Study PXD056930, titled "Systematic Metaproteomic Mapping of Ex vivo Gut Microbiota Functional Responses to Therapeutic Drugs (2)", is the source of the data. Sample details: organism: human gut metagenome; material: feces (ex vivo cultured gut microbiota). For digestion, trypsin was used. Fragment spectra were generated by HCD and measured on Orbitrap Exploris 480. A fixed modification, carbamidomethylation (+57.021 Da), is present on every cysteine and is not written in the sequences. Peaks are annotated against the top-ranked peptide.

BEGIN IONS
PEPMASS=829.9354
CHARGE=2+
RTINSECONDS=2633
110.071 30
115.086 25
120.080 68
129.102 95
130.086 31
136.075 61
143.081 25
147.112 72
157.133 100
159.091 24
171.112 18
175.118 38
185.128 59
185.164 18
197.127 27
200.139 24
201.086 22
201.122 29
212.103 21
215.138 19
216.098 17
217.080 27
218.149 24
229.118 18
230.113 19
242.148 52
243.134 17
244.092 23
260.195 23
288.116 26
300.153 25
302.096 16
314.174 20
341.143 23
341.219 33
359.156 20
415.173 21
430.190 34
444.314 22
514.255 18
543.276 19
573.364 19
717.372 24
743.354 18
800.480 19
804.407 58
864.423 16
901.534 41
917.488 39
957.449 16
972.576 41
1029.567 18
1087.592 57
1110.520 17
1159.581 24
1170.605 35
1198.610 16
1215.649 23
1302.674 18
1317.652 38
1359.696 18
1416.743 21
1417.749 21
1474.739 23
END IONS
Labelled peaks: y1 +K = 147.112 | y2 +L = 260.195 | y4 +AL = 444.314 | y5 +E = 573.364 | y7 +NI = 800.480 | y8 +T = 901.534 | y9 +A = 972.576 | y10 +D = 1087.592 | y11 +Q = 1215.649 | y12 +S = 1302.674 | y13 +G = 1359.696 | y14 +D = 1474.739 | b2 +AL = 185.128 | b3 +D = 300.153 | y1-18 = 129.102 | y1-17 = 130.086 | y11-17 = 1198.610 | a2 = 157.133 | DAT internal = 288.116
Candidate: ALDGSQDATNIEALLK
Confidence: 99%
Mods: none | Formula: C70H119N19O27 | Monoisotopic mass: 1657.8523 Da | Matched intensity: 38% | Cleavages seen: 12 of 15 | Precursor neutral mass: 1657.856 Da | Termini: one end was not made by the enzyme | Order taken from the database: A1-L2, N10-I11, A13-L14